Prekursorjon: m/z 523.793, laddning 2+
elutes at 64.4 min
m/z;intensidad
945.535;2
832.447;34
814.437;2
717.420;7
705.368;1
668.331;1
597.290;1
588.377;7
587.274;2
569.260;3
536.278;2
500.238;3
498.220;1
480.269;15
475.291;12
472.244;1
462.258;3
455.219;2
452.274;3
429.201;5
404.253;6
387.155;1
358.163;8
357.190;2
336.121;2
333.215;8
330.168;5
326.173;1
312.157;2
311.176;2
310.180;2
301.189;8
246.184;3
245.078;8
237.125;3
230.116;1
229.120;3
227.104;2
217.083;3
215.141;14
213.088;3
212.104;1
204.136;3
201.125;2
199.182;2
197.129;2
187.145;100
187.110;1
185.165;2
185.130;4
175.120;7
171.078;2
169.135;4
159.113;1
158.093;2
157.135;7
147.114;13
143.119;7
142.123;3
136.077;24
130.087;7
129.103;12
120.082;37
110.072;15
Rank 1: TLDEIAASVK (99%)
Mods: none
Chemical formula: C45H79N11O17
Theoretical neutral mass: 1045.5655 Da
Matched intensity: 62%
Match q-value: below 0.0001
Annotated peaks: 187.15 a2; 832.45 y8; 215.14 b2; 147.11 y1; 129.10 y1-H2O; 475.29 y5; 333.22 y3; 245.08 internal DE; 358.16 internal LDE; 130.09 y1-NH3; 588.38 y6; 157.14 internal IA-CO; 717.42 y7; 404.25 y4; 330.17 b3; 429.20 internal DEIA; 185.13 internal IA; 246.18 y2; 229.12 internal LD; 217.08 internal DE-CO; 197.13 b2-H2O; 814.44 y8-H2O; 945.54 y9; 201.13 internal LD-CO; 312.16 b3-H2O; 230.12 internal AAS; 159.11 internal SV-CO; 187.11 internal SV; 212.10 internal AAS-H2O

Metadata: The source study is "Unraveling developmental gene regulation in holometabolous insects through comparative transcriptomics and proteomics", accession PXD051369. Sample from Bombyx mori. Sample conditions: material: whole animal; time: egg, freshly laid (white); stage: egg. Protease for the digest: trypsin. Precursors were fragmented using HCD; instrument: Orbitrap Exploris 480.